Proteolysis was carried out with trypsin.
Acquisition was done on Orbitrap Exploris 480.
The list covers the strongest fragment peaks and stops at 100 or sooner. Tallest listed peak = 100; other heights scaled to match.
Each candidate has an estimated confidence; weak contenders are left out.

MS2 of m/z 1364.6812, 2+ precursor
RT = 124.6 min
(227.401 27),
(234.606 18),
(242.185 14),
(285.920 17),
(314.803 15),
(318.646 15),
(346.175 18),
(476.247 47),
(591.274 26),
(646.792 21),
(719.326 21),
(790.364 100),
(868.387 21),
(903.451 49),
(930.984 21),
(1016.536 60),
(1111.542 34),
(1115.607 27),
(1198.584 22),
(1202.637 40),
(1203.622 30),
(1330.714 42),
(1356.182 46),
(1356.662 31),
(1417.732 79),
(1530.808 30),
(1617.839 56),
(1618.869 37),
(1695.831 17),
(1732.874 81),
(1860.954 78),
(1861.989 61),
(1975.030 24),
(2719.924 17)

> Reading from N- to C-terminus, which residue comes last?
R (arginine).

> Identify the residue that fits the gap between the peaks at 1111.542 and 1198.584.
A gap of 87.042 fits serine (S), residue mass 87.032.

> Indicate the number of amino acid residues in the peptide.
A total of 24 residues.

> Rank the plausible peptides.
LSYFDEIKDSLSQSVLIAQDTAER
Match probability: 99%

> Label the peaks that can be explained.
y4 = 476.247 | y5 +D = 591.274 | y6 +Q = 719.326 | y7 +A = 790.364 | y8 +I = 903.451 | y9 +L = 1016.536 | y10 +V = 1115.607 | y11 +S = 1202.637 | y12 +Q = 1330.714 | y13 +S = 1417.732 | y14 +L = 1530.808 | y15 +S = 1617.839 | y16 +D = 1732.874 | y17 +K = 1860.954 | y17++ = 930.984 | b9 = 1111.542 | b10 +S = 1198.584 | b3-H2O = 346.175 | b15-NH3 = 1695.831 | p-NH3++ = 1356.182 | int. IK = 242.185

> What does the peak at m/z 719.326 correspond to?
The identity of the m/z 719.326 peak is y6: the last 6 residues (QDTAER), charge 1+.

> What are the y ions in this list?
y4, y5, y6, y7, y8, y9, y10, y11, y12, y13, y14, y15, y16 and y17.

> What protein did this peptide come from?
Cell division protein DivIVA (divIVA, Q8CWP9), residues 57 to 80.

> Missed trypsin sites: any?
1 skipped, after K8.